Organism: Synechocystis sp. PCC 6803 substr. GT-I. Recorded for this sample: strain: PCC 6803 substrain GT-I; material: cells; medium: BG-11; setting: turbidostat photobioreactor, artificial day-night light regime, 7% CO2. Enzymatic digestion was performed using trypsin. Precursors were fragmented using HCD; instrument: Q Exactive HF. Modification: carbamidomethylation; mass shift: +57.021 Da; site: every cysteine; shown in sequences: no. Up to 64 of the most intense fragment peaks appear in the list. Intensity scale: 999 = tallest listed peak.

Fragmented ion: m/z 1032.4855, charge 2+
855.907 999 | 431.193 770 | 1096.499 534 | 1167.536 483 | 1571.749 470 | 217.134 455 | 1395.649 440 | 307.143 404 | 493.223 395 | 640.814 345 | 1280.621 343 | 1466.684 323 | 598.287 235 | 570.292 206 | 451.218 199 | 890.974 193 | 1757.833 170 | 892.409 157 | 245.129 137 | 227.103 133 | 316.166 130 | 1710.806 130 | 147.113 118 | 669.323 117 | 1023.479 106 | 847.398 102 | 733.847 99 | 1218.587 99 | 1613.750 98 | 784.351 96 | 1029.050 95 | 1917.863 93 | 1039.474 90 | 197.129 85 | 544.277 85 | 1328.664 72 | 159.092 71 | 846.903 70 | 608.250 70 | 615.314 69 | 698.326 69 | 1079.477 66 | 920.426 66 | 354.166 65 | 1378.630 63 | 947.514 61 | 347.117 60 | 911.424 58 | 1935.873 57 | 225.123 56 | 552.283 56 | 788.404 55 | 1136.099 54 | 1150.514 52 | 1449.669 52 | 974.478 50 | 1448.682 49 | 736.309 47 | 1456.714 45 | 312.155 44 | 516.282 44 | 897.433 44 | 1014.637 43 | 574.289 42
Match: [-17.0265]-QLEPFADLAGFRQDWCK
Assignment confidence: 0.99
Modified residues: cyclisation to pyroglutamate on the N-terminus | Molecular formula: C94H134N24O27S | Share of listed intensity explained: 92% | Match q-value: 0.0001 | From protein: Glycogen phosphorylase (glgP, P73511) | Residues: 519-535 | Taxon: Synechocystis sp. | Stretches of unproven order: Q1-L2
What each peak is:
147.113	y1
159.092	imm(W)
197.129	a2
217.134	internal PF-CO
225.123	b2
227.103	internal EP
245.129	internal PF
307.143	y2
316.166	internal PFA
347.117	internal WC
354.166	b3
431.193	internal PFAD
451.218	b4
493.223	y3
544.277	internal PFADL
570.292	a5
598.287	b5
608.250	y4
615.314	internal PFADLA
640.814	y10^2+
669.323	b6
698.326	y11^2+
733.847	y12^2+
736.309	y5
784.351	b7
846.903	y14-H2O^2+
847.398	y14-NH3^2+
855.907	y14^2+
892.409	y6
897.433	b8
911.424	y15-H2O^2+
920.426	y15^2+
1023.479	precursor-H2O^2+
1039.474	y7
1079.477	y8-NH3
1096.499	y8
1150.514	y9-NH3
1167.536	y9
1280.621	y10
1328.664	b12
1378.630	y11-NH3
1395.649	y11
1448.682	y12-H2O
1449.669	y12-NH3
1456.714	b13
1466.684	y12
1571.749	b14
1613.750	y13
1710.806	y14
1757.833	b15
1917.863	b16